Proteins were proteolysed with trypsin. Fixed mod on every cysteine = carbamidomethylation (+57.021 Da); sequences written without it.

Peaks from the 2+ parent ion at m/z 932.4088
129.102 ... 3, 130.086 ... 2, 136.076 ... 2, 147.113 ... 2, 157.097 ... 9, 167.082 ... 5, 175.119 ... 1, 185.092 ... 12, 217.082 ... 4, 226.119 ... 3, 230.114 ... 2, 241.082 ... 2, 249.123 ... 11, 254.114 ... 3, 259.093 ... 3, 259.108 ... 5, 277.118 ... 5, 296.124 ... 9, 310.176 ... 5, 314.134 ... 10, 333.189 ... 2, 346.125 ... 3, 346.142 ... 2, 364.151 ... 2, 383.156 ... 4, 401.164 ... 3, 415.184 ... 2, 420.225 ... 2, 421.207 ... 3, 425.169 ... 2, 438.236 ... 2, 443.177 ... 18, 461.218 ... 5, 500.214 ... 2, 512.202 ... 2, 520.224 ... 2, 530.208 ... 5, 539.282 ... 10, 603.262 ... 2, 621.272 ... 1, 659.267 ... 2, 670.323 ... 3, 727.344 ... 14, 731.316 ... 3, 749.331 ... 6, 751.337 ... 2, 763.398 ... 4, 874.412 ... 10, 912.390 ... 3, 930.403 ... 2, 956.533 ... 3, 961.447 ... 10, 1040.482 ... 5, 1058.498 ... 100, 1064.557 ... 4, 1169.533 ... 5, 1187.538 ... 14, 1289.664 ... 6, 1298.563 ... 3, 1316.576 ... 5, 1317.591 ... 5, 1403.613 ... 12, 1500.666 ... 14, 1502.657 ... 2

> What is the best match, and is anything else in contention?
EFSPSEEPSFGMTQYK
Confidence: very strong, 99%

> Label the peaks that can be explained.
1058.498 = y9; 443.177 = internal PSEE; 1500.666 = y13; 727.344 = y6; 1187.538 = y10; 185.092 = internal SP; 1403.613 = y12; 249.123 = a2; 874.412 = y7; 539.282 = y4; 314.134 = internal PSE; 961.447 = y8; 296.124 = internal PSE-18; 157.097 = internal SP-28; 1169.533 = y10-18; 167.082 = internal SP-18; 1317.591 = y11 13C; 277.118 = b2; 310.176 = y2; 259.108 = b2-18; 1316.576 = y11; 1040.482 = y9-18; 217.082 = internal SE; 1298.563 = y11-18; 346.125 = internal SEE; 421.207 = y3-17; 259.093 = internal EE; 129.102 = y1-18; 670.323 = y5; 401.164 = internal SPSE; 346.142 = b3-18; 147.113 = y1; 438.236 = y3; 420.225 = y3-18; 241.082 = internal EE-18; 136.076 = imm. Y; 520.224 = internal PSFGM; 230.114 = internal TQ; 130.086 = y1-17; 364.151 = b3; 659.267 = b6-18; 621.272 = internal PSFGMT
Probably mixed in: TVESHQNTTNTCESTSFEVSSIPQSTIITTDASR (4+), giving 175.119 = y1; 333.189 = y3; 763.398 = y7; 1064.557 = y10; 1289.664 = y12